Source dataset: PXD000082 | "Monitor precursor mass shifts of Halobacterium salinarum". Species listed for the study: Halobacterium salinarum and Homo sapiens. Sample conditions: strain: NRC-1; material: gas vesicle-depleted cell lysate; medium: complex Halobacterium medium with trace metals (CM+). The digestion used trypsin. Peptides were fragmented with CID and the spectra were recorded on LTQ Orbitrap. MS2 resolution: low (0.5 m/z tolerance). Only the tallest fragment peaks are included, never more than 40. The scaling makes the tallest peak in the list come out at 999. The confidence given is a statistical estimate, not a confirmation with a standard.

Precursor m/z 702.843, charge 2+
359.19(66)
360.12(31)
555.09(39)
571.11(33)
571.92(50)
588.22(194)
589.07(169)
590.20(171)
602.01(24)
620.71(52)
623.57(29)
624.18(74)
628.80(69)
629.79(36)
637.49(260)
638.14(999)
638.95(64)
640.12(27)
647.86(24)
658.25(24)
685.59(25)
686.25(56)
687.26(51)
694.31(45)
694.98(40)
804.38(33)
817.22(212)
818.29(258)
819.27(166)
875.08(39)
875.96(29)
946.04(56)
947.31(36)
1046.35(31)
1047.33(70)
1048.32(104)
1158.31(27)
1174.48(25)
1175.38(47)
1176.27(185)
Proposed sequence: NMITGASQADNAVL (confidence 0.65)
Explained peaks: 359.19 b3+ | 571.11 b6-NH3+ | 588.22 b6+ | 658.25 b7-NH3+ | 817.22 y8+ | 1046.35 y11+ | 1174.48 b12+